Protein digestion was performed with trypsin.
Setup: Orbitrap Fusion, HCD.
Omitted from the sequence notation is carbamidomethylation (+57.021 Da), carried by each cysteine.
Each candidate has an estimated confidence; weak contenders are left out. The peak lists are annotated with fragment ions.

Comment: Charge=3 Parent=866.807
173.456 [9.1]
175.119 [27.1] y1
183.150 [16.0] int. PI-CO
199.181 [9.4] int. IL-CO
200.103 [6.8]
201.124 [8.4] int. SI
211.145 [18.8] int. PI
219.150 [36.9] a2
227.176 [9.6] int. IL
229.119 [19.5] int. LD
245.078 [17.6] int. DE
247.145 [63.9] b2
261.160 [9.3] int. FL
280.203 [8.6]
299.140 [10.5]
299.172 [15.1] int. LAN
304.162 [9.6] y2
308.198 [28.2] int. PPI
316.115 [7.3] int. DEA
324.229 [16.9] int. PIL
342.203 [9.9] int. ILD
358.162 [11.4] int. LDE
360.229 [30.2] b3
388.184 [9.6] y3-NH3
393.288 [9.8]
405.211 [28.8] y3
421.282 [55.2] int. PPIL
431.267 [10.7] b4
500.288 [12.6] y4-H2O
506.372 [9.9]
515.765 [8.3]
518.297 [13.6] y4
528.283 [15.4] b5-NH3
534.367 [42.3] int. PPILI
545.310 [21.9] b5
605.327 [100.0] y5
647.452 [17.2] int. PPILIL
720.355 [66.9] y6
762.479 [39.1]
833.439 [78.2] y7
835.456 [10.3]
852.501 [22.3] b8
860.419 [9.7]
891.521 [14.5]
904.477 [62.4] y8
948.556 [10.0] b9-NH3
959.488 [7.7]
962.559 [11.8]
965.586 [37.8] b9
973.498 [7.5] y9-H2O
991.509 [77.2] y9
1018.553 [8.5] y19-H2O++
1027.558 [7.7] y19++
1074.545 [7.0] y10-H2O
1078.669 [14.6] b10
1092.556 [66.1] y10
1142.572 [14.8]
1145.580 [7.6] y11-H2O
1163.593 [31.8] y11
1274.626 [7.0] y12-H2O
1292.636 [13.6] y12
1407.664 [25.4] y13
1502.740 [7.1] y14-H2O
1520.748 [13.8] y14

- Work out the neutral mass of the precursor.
  Result 2597.399 Da; calc: (m/z − 1.00728) × 3.

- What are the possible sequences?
  VFLANPPILILDEATSALDSITER
Probability: 0.99

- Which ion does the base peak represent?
  mz=605.327; ion=y5; description=the last 5 residues (SITER), charge 1+

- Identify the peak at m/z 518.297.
  The m/z 518.297 peak is y4, meaning the last 4 residues (ITER), charge 1+.